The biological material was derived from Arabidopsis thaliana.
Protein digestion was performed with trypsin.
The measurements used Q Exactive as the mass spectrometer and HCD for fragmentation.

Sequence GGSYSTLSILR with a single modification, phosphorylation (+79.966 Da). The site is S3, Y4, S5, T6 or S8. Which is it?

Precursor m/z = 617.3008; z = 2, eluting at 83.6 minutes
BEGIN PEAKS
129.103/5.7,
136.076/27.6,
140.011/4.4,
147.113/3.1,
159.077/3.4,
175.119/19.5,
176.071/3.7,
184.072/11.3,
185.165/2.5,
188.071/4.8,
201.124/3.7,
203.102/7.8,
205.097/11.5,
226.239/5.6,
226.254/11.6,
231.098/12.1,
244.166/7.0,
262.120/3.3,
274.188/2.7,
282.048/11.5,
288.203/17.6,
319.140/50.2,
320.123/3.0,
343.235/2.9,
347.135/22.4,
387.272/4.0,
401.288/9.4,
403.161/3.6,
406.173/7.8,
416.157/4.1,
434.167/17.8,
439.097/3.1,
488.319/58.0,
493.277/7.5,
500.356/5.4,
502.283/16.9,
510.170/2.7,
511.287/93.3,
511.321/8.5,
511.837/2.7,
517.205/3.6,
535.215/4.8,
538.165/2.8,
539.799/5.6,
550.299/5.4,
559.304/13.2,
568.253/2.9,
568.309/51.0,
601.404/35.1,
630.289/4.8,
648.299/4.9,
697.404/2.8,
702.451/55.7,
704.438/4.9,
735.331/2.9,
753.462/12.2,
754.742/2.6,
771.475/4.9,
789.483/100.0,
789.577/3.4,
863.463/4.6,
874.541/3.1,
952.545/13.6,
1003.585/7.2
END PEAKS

The site of modification is S3; the peptide is GGS[Phospho]YSTLSILR. On the basis of b3 at 282.048 and y8 at 952.545, the site that fits is S3, not Y4. A modification at S3 accounts for b3 at 282.048, y7 at 789.483 and y8 at 952.545, whereas one at S5 does not. A fit to y6 at 702.451, y7 at 789.483 and y8 at 952.545 is obtained with S3 and not with T6.

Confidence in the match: 99%
Marked peaks: 175.119 = y1, 288.203 = y2, 401.288 = y3, 488.319 = y4, 601.404 = y5, 702.451 = y6, 789.483 = y7, 952.545 = y8, 282.048 = b3, 771.475 = y7-H2O, 511.287 = y9-H3PO4++, 539.799 = y10-H3PO4++, 184.072 = b3-H3PO4, 347.135 = b4-H3PO4, 434.167 = b5-H3PO4, 535.215 = b6-H3PO4, 648.299 = b7-H3PO4, 735.331 = b8-H3PO4, 568.309 = prec-H3PO4++, 201.124 = internal LS, 136.076 = imm. Y